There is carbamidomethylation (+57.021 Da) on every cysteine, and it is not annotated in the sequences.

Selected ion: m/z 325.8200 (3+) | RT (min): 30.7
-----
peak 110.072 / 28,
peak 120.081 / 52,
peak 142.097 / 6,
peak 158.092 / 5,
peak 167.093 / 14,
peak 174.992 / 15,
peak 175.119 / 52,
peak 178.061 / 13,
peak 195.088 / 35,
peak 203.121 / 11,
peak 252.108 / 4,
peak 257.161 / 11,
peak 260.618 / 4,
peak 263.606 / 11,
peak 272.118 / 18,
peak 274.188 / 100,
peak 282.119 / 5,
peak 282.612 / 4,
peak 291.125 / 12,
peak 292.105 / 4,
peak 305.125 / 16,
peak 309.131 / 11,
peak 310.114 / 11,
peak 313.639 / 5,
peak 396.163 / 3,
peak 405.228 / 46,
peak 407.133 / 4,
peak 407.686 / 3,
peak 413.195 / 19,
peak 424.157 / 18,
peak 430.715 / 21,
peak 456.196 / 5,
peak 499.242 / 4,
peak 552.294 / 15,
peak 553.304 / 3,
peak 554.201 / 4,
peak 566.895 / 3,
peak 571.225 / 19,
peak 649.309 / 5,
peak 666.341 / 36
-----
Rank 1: N(+0.98)GHNFMVR (prob. 99%)
Modified residues: deamidation on N1; Matched intensity: 79%; Cleavages seen: 6 of 7; Protein match: Ornithine transcarbamylase, mitochondrial (OTC, P00480); Protein positions: 16-23; Protein's organism: Homo sapiens
Fragment ions:
| m/z | ion |
|---|---|
| 110.07 | imm. H |
| 120.08 | imm. F |
| 158.09 | y1-NH3 |
| 167.09 | GH-CO internal |
| 175.12 | y1 |
| 195.09 | GH internal |
| 203.12 | y3^2+ |
| 252.11 | HN internal |
| 257.16 | y2-NH3 |
| 274.19 | y2 |
| 282.12 | a3 |
| 292.11 | b3-H2O |
| 309.13 | GHN internal |
| 310.11 | b3 |
| 396.16 | a4 |
| 405.23 | y3 |
| 407.13 | b4-NH3 |
| 424.16 | b4 |
| 430.72 | y7^2+ |
| 456.20 | GHNF internal |
| 552.29 | y4 |
| 554.20 | b5-NH3 |
| 571.23 | b5 |
| 649.31 | y5-NH3 |
| 666.34 | y5 |

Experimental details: Organism: Homo sapiens. The digesting enzyme was trypsin. These are HCD spectra.